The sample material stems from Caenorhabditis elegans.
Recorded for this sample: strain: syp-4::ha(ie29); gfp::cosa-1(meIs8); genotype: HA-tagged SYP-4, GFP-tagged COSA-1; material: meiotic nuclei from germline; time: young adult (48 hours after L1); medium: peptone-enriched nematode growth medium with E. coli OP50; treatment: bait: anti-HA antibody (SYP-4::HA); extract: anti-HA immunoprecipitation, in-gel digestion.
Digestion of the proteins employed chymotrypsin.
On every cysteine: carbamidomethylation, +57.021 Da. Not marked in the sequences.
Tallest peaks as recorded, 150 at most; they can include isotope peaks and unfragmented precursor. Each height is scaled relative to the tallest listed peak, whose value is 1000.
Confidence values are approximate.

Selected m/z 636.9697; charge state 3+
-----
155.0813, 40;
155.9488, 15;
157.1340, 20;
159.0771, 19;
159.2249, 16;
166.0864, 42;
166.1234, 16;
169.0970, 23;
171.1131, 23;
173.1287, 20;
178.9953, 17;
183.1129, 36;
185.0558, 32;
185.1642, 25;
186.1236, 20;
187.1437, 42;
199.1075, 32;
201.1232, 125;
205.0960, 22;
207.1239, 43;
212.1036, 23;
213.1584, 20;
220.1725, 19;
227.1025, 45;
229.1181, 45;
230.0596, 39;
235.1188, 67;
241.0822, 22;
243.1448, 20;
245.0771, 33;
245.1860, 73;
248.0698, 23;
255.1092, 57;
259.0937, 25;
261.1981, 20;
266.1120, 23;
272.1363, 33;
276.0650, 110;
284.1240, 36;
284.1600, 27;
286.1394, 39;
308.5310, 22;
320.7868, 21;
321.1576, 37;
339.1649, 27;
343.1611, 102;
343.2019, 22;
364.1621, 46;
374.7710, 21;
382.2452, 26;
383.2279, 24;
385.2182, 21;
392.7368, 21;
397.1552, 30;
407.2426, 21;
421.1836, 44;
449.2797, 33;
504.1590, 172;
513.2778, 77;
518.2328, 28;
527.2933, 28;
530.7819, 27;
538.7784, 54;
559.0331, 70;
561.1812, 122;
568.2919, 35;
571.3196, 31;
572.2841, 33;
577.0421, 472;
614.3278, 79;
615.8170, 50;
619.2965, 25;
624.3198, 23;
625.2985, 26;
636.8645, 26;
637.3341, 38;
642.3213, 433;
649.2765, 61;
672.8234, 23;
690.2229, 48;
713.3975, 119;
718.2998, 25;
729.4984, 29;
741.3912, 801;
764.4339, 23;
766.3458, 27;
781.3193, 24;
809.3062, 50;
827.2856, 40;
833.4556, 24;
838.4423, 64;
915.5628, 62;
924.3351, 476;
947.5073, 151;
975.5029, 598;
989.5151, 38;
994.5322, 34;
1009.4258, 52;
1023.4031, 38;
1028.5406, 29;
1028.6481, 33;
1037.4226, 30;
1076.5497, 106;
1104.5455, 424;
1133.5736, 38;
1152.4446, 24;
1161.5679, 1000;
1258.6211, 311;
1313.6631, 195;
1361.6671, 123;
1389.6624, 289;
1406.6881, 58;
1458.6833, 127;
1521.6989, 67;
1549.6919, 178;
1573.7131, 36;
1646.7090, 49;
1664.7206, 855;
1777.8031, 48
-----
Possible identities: {"DRIQEVPHEGPMCDLL": "99%"}
Chemical formula: C80H129N23O27S2
Precursor error: +0.2 ppm
Intensity explained: 65%
Cleavages seen: 14 of 15
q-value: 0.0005
Taxon: Caenorhabditis elegans
Annotated peaks: 245.1860 -> y2 +LL; 272.1363 -> b2 +DR; 385.2182 -> b3 +I; 513.2778 -> b4 +Q; 642.3213 -> b5 +E; 741.3912 -> b6 +V; 838.4423 -> b7 +P; 975.5029 -> b8 +H; 1104.5455 -> b9 +E; 1161.5679 -> b10 +G; 1258.6211 -> b11 +P; 1389.6624 -> b12 +M; 1549.6919 -> b13 +C; 1664.7206 -> b14 +D; 1777.8031 -> b15 +L; 255.1092 -> b2-NH3; 625.2985 -> b5-NH3; 572.2841 -> b10-H2O^2; 766.3458 -> b13-H2O^2; 1646.7090 -> b14-H2O; 614.3278 -> a5; 713.3975 -> a6; 947.5073 -> a8; 1076.5497 -> a9; 1133.5736 -> a10; 1361.6671 -> a12; 1521.6989 -> a13; 155.0813 -> int. GP; 201.1232 -> int. EV-CO; 207.1239 -> int. PH-CO; 229.1181 -> int. EV; 235.1188 -> int. PH; 248.0698 -> int. CD-CO; 266.1120 -> int. EGP-H2O; 276.0650 -> int. CD; 284.1240 -> int. EGP; 364.1621 -> int. PHE; 421.1836 -> int. PHEG; 504.1590 -> int. PMCD; 527.2933 -> int. RIQE; 649.2765 -> int. PHEGPM